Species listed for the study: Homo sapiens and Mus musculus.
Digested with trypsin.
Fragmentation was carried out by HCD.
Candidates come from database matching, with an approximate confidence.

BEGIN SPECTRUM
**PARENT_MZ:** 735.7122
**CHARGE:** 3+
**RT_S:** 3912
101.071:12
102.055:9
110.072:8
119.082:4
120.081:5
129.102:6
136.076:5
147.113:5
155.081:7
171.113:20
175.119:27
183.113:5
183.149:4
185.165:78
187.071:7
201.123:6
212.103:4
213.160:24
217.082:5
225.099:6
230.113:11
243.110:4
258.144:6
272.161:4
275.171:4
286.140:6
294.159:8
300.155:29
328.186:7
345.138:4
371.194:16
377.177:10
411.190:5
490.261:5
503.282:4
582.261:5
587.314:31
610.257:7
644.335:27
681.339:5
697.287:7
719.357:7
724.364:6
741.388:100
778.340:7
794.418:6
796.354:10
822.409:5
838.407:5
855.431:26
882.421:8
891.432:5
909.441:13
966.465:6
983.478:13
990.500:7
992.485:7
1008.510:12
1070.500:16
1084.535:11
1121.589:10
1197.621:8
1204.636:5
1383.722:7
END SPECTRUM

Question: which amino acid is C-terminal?
R = arginine.

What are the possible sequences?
{"LVDTGAQHSVLTQNPGPLSDR": "very strong, 99%"}

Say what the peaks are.
175.119 y1, 377.177 y3, 490.261 y4, 587.314 y5, 294.159 y5 2+, 644.335 y6, 741.388 y7, 371.194 y7 2+, 855.431 y8, 1084.535 y10, 1197.621 y11, 1383.722 y13, 213.160 b2, 328.186 b3, 822.409 b8, 909.441 b9, 1008.510 b10, 1121.589 b11, 724.364 y7-NH3, 838.407 y8-NH3, 966.465 y9-NH3, 891.432 b9-H2O, 990.500 b10-H2O, 1204.636 b12-H2O, 185.165 a2, 794.418 a8, 155.081 internal-PG, 183.113 internal-LS-H2O, 201.123 internal-LS, 212.103 internal-NP, 217.082 internal-DT, 225.099 internal-HS, 230.113 internal-TQ, 243.110 internal-QN, 345.138 internal-DTGA, 101.071 immonium Q, 110.072 immonium H

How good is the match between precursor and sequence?
The deviation from the calculated m/z of 735.7135 is -1.7 ppm.